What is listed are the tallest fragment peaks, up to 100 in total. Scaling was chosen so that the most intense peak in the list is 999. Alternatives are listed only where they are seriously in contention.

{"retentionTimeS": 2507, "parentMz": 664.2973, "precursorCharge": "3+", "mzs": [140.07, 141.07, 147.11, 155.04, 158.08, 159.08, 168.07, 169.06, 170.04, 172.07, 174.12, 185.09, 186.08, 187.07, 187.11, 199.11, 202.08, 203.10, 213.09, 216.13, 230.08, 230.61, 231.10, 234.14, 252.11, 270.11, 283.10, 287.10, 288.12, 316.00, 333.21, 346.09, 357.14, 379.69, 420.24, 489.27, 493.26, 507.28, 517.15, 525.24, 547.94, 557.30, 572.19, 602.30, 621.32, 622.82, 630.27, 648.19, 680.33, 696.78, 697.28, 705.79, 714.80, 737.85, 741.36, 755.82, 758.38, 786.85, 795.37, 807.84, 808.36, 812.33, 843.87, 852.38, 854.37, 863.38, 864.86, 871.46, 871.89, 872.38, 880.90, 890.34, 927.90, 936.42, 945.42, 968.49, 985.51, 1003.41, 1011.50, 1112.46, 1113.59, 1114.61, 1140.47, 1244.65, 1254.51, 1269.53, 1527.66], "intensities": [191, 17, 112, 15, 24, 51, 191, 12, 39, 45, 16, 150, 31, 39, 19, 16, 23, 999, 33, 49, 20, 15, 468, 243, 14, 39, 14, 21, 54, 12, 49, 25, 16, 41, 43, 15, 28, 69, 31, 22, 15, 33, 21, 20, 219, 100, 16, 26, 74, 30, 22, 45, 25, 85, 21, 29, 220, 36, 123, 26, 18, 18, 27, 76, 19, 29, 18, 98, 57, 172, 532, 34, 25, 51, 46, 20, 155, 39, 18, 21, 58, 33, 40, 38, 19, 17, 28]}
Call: TEGNDDDMKNLHNSSVSK
Estimated probability: 99%
Chemical formula: C78H127N25O34S | Explained intensity: 76% | Backbone bonds with an ion: 17 of 17 | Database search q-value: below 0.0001 | Precursor neutral mass: 1989.870 Da | Order not shown by the fragments: none
Assignments:
  147.11 y1
  159.08 int EG-CO
  169.06 int EG-H2O
  172.07 int GN
  187.07 int EG
  187.11 int SV
  202.08 int NS
  203.10 a2
  213.09 b2-H2O
  216.13 y2-H2O
  230.08 int ND
  231.10 b2
  234.14 y2
  252.11 int HN
  270.11 b3-H2O
  287.10 int GND
  288.12 b3
  333.21 y3
  346.09 int DDD
  379.69 y7++
  420.24 y4
  489.27 y5-H2O
  493.26 y9++
  507.28 y5
  557.30 y10++
  621.32 y6
  622.82 y11++
  680.33 y12++
  737.85 y13++
  741.36 y7-NH3
  758.38 y7
  786.85 y14-NH3++
  795.37 y14++
  843.87 y15-NH3++
  852.38 y15++
  871.46 y8
  871.89 y16-H2O++
  872.38 y16-NH3++
  880.90 y16++
  936.42 y17-H2O++
  945.42 y17++
  985.51 y9
  1113.59 y10
  1244.65 y11

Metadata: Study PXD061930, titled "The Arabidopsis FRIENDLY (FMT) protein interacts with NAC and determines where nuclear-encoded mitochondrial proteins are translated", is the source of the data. Organism(s): Arabidopsis thaliana. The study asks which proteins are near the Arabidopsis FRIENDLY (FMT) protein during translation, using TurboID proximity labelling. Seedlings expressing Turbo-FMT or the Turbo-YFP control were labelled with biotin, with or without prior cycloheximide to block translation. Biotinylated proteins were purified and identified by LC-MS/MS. Peptides were generated by digestion with trypsin. These spectra were measured on Q Exactive Plus.